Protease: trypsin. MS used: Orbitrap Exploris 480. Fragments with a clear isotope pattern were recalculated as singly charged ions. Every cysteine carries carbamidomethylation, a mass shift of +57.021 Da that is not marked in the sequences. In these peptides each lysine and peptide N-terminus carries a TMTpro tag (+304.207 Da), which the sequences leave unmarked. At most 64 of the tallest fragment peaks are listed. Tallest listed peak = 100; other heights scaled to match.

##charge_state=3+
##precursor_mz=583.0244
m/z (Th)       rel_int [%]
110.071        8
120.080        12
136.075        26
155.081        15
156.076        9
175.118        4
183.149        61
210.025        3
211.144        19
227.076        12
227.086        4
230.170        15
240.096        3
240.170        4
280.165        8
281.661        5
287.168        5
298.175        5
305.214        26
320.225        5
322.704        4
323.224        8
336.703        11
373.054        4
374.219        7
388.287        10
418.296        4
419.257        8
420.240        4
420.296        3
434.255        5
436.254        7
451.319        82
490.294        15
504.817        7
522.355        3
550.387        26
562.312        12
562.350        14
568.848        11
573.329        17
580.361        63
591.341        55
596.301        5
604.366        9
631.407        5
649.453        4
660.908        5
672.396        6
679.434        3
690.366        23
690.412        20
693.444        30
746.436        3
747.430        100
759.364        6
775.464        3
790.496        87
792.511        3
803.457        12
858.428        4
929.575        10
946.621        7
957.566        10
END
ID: NATVGPLPLEK, probability 99%
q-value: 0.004 | Neutral mass: 1746.051 Da | Stretches of unproven order: P6-L7
Explained peaks: y1 451.319; y2 580.361; y3 693.444; y4 790.496; b1 419.257; b2 490.294; b3 591.341; b4 690.412; b5 747.430; b7 957.566; y2-H2O 562.350; b3-H2O 573.329; b4-H2O 672.396; a7 929.575; internal GP 155.081; internal PL-CO 183.149; internal PL 211.144; intact tag 305.214